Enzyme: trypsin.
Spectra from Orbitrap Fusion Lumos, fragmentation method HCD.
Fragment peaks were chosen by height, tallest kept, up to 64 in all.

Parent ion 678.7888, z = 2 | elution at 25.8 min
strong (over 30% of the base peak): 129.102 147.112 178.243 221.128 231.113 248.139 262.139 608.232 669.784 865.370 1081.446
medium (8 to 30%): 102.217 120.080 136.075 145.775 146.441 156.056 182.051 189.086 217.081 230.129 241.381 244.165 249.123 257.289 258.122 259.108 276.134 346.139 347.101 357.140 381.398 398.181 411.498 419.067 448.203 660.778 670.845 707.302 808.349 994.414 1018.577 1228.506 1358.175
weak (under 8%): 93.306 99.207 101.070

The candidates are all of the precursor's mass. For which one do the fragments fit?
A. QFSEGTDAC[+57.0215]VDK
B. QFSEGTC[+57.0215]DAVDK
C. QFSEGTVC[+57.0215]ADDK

The answer is C. b and y ions with a match: 9 for A, 9 for B and 11 for C.

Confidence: 99%
Fragment assignments: 147.112 (y1), 262.139 (y2), 448.203 (y4), 608.232 (y5), 707.302 (y6), 808.349 (y7), 865.370 (y8), 994.414 (y9), 1081.446 (y10), 1228.506 (y11), 276.134 (b2), 129.102 (y1-H2O), 258.122 (b2-H2O), 259.108 (b2-NH3), 346.139 (b3-NH3), 101.070 (a1), 248.139 (a2), 669.784 (precursor-H2O++), 189.086 (internal SE-CO), 217.081 (internal SE), 347.101 (internal C[+57.0215]AD), 120.080 (immonium F)